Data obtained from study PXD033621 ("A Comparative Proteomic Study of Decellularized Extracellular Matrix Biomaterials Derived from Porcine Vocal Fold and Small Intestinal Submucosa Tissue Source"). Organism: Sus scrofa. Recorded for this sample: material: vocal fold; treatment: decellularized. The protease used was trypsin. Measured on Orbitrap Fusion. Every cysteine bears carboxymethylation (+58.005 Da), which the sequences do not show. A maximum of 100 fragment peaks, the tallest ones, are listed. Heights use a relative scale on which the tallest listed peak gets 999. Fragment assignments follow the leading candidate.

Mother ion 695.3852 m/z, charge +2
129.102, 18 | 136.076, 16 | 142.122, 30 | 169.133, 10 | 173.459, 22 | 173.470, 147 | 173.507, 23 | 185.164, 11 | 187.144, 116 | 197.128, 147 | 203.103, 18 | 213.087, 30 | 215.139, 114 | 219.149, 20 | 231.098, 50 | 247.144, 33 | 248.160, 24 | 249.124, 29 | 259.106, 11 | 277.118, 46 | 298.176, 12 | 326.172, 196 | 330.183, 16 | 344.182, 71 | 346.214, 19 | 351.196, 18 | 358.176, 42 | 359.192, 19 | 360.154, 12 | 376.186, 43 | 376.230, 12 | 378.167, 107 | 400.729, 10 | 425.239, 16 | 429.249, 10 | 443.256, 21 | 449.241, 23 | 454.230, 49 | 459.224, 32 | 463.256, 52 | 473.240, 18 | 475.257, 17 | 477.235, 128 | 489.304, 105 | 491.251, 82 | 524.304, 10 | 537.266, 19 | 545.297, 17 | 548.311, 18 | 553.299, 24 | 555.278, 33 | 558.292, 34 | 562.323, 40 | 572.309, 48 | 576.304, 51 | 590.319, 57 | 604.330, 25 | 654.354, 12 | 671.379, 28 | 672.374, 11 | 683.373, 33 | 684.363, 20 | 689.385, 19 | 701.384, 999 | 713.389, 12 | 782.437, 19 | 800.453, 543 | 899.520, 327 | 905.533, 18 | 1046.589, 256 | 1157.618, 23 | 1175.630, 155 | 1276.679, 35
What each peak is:
y(1)-H2O: 129.102
a(2): 187.144
b(2)-H2O: 197.128
int(TE-CO): 203.103
int(PD): 213.087
b(2): 215.139
int(FV-CO): 219.149
int(TE): 231.098
int(FV): 247.144
y(2): 248.160
int(EF-CO): 249.124
int(EF-H2O): 259.106
int(EF): 277.118
b(3)-H2O: 326.172
b(3): 344.182
int(FVV): 346.214
y(6)++: 351.196
int(EFV-H2O): 358.176
y(3)-NH3: 359.192
int(TEF-H2O): 360.154
int(EFV): 376.186
int(TEF): 378.167
y(7)++: 400.729
int(VPDL): 425.239
int(PDLQ): 454.230
a(4): 463.256
b(4)-H2O: 473.240
int(EFVV): 475.257
int(TEFV): 477.235
y(4): 489.304
b(4): 491.251
int(PDLQT): 555.278
a(5): 562.323
b(5)-H2O: 572.309
b(5): 590.319
y(5): 604.330
b(6)-H2O: 671.379
y(6)-H2O: 683.373
y(6)-NH3: 684.363
b(6): 689.385
y(6): 701.384
y(7)-H2O: 782.437
y(7): 800.453
y(8): 899.520
y(9): 1046.589
y(10)-H2O: 1157.618
y(10): 1175.630
y(11): 1276.679
Putative peptide: ITEFVVPDLQTK, 99%
Elemental formula: C64H104N14O20; Error: +0.5 ppm; Bonds covered: 9 of 11; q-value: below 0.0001; Observed mass: 1388.756 Da